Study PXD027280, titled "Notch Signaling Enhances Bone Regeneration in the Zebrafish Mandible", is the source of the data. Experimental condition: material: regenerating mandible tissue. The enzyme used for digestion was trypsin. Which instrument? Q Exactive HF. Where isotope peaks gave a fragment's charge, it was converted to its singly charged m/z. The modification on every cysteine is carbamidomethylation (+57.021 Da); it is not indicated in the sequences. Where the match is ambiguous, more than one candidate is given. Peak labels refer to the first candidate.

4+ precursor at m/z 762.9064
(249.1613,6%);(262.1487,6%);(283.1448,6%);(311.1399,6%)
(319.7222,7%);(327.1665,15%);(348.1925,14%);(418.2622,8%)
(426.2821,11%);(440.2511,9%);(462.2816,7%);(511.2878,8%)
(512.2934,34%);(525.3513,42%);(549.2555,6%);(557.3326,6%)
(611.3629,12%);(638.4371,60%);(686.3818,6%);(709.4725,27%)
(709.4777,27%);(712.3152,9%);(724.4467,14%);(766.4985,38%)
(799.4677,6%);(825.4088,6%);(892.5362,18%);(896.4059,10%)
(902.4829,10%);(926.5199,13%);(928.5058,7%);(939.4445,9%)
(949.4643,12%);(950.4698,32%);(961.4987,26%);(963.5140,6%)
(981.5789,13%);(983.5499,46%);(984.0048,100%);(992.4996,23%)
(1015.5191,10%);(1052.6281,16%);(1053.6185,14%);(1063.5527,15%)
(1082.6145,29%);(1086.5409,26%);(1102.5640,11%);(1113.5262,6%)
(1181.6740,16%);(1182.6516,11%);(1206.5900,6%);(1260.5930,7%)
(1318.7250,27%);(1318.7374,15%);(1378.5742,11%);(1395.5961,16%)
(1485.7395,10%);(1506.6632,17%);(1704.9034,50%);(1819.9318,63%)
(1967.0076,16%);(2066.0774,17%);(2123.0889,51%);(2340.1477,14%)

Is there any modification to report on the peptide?
No, there is none to report.

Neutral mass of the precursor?
Neutral mass = 4 × (m/z − 1.00728) = 3047.596 Da.

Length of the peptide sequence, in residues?
It contains 29 residues.

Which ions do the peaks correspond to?
262.1487 is y2+; 512.2934 is y4+; 611.3629 is y5+; 724.4467 is y6+; 981.5789 is y9+; 1052.6281 is y10+; 1181.6740 is y11+; 1318.7250 is y12+; 440.2511 is y12+++; 1704.9034 is y16+; 1819.9318 is y17+; 1967.0076 is y18+; 984.0048 is y18++; 2066.0774 is y19+; 2123.0889 is y20+; 2340.1477 is y22+; 426.2821 is b4+; 525.3513 is b5+; 638.4371 is b6+; 319.7222 is b6++; 709.4725 is b7+; 766.4985 is b8+; 926.5199 is b9+; 983.5499 is b10+; 1082.6145 is b11+

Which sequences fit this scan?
{"RVAVVLAGCGVFDGSEIHEASAVLVHLSR": "high, 99%"}